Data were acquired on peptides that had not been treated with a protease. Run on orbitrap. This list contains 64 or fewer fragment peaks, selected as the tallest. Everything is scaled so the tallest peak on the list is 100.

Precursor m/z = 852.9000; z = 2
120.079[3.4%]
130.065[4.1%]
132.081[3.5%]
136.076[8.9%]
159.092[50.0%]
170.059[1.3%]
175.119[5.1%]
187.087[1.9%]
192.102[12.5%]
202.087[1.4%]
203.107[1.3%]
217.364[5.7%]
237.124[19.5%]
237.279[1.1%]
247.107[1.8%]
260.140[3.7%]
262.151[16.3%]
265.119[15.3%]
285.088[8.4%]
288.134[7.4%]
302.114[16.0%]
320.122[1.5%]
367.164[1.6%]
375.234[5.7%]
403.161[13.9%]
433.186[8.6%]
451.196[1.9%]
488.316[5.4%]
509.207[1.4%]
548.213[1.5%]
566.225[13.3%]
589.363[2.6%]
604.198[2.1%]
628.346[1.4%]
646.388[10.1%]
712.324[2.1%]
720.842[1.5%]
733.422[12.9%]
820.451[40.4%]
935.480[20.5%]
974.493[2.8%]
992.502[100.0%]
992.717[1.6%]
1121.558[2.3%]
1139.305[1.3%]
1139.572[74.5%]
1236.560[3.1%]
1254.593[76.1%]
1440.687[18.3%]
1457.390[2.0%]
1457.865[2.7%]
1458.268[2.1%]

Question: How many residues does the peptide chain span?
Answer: A total of 15 residues.

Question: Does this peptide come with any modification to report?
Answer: No reportable modification.

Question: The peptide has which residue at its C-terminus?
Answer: Arginine, written R.

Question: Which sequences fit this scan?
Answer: YTWDFGDSSGTLISR (0.99)

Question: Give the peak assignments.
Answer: {"imm. F": 120.079, "imm. Y": 136.076, "imm. W": 159.092, "y1": 175.119, "a2": 237.124, "b2-18": 247.107, "internal TW-28": 260.140, "y2": 262.151, "b2": 265.119, "internal TW": 288.134, "internal WD": 302.114, "internal DFG": 320.122, "y3": 375.234, "internal TWD": 403.161, "b3-18": 433.186, "b3": 451.196, "y4": 488.316, "b4-18": 548.213, "b4": 566.225, "y5": 589.363, "y6": 646.388, "y13-17^2": 712.324, "y13^2": 720.842, "y7": 733.422, "y8": 820.451, "y9": 935.480, "y10-18": 974.493, "y10": 992.502, "y11-18": 1121.558, "y11": 1139.572, "y12": 1254.593, "y13": 1440.687}

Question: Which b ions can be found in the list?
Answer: b2, b3 and b4.

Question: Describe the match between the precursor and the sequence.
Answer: The theoretical m/z is 852.8968, which gives an error of +3.7 ppm.

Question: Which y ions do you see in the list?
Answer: y1, y2, y3, y4, y5, y6, y7, y8, y9, y10, y11, y12 and y13.

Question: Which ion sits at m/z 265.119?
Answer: The peak at m/z 265.119 belongs to b2, i.e. the first 2 residues (YT), charge 1+.